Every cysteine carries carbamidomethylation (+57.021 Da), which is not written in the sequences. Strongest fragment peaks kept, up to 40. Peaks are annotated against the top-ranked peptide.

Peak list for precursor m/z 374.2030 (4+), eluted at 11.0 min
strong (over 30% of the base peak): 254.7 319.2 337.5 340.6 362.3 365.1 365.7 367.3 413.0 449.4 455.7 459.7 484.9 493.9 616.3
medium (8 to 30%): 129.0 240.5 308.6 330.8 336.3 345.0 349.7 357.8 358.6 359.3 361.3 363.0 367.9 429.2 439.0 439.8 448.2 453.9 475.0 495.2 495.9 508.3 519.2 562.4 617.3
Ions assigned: y7(2+) at 448.2, b2(2+) at 129.0, b6(2+) at 365.1, b7(2+) at 429.2
Peptide call: KQTLEKEIDFSR (45%)

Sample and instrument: Organism: Staphylococcus aureus subsp. aureus str. Newman. The sample: strain: Newman; material: cells; medium: chemically defined medium without methionine; treatment: methionine addition after methionine deprivation; dose: 10 mM methionine; time: 240 min after methionine addition; method: Orbitrap Elite, label-free. Digestion was done with trypsin. MS/MS fragmentation: CID. Expect fragment mass errors of up to 0.5 m/z.